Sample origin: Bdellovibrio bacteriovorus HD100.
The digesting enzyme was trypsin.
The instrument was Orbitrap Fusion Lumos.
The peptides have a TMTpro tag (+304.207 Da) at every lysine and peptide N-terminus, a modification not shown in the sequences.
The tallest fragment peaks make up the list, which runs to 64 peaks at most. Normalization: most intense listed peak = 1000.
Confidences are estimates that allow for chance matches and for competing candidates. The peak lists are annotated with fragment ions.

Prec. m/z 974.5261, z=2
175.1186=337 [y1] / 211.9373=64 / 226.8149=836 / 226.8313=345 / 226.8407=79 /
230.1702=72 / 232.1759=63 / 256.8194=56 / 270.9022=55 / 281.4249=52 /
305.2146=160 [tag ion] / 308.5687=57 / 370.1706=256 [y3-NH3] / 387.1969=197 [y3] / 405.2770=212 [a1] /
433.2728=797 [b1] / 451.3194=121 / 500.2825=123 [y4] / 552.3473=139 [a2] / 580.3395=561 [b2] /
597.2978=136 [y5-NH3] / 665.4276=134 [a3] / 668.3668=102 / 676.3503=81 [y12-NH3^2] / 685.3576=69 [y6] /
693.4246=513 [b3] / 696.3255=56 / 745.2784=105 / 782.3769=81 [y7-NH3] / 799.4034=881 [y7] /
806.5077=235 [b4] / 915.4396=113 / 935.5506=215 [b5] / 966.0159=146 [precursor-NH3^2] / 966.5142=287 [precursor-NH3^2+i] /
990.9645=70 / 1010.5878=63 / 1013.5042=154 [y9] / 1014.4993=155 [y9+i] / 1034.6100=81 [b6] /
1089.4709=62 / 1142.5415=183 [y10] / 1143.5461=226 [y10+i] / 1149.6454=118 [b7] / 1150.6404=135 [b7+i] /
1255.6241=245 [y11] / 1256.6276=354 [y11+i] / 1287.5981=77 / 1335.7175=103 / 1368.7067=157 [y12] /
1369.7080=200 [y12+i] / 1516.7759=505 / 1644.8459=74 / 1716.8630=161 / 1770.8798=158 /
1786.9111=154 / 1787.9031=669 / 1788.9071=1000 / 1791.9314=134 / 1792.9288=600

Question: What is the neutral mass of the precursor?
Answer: From (m/z − 1.00728) × 2 we get 1947.038 Da.

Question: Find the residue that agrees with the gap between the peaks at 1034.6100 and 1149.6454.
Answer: The difference is 115.0354, which corresponds to aspartate (D), residue mass 115.0269.

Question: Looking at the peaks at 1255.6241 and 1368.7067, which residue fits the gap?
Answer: The observed gap, 113.0826, agrees with the residue mass of leucine or isoleucine (L/I), 113.0841.

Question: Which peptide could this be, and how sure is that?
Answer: QFIIEVDNANLPDR, firm, 99%

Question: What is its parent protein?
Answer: Fimbrial assembly protein (pilQ, Q6MPI6), residues 204 to 217.